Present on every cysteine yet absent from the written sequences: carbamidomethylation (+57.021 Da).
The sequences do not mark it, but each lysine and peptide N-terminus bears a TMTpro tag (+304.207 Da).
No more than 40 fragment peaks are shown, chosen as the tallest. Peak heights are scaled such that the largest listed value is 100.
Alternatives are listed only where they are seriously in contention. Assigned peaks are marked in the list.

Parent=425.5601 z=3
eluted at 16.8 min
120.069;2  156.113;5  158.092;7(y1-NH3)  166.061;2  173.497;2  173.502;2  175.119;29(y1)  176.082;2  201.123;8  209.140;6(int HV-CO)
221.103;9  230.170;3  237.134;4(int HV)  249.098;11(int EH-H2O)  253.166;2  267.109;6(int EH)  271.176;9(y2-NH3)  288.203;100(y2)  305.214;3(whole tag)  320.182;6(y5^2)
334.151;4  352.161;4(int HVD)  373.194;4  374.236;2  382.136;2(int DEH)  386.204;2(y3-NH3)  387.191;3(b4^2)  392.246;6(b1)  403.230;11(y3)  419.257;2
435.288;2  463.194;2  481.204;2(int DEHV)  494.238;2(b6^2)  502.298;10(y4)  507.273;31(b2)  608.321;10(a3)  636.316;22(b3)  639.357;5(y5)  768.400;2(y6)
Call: SDEHVDIR (confidence 0.99)
Mods: only the fixed ones; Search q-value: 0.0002; Protein match: Similar to CG31653-PA, isoform CRA_a (Bltp3b, A6IFS5); Protein positions: 567-574; Taxon: Rattus norvegicus

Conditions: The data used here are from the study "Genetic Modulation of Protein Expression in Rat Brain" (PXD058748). Source species: Rattus norvegicus. Sample details: material: whole brain. The protease used was trypsin. Instrument: Orbitrap Fusion; fragmentation: HCD.